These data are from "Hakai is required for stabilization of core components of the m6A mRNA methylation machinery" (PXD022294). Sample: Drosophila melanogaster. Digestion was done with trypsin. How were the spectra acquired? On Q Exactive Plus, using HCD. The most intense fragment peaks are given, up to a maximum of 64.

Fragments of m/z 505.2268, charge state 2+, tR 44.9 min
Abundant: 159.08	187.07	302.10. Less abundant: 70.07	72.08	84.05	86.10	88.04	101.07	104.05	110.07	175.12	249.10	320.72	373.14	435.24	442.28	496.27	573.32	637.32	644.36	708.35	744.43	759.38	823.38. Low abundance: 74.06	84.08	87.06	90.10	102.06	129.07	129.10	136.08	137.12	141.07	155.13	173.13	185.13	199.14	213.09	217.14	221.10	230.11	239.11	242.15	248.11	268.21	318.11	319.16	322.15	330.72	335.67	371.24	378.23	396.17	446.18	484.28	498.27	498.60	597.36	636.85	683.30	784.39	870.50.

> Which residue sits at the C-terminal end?
R, arginine.

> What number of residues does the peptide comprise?
Residue count: 9.

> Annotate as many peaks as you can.
y1 (175.12), y2 (322.15), y3 (435.24), y5 (637.32), y5 2+ (319.16), y6 (708.35), y7 (823.38), b2 (187.07), b3 (302.10), b4 (373.14), y3-CH4SO (371.24), y4-CH4SO (442.28), y5-CH4SO (573.32), y6-CH4SO (644.36), y7-CH4SO (759.38), a1 (88.04), a2 (159.08), internal AL (185.13), internal DAM (318.11), L/I immonium (86.10), M immonium (104.05)

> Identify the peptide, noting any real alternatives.
* DADAMALM[+15.9949]R: very strong, 99%

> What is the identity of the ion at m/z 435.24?
m/z 435.24 corresponds to y3, i.e. the last 3 residues (LMR), charge 1+.

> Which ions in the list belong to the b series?
b2, b3 and b4.

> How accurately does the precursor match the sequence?
Theory gives m/z 505.2257; the error is then +2.2 ppm.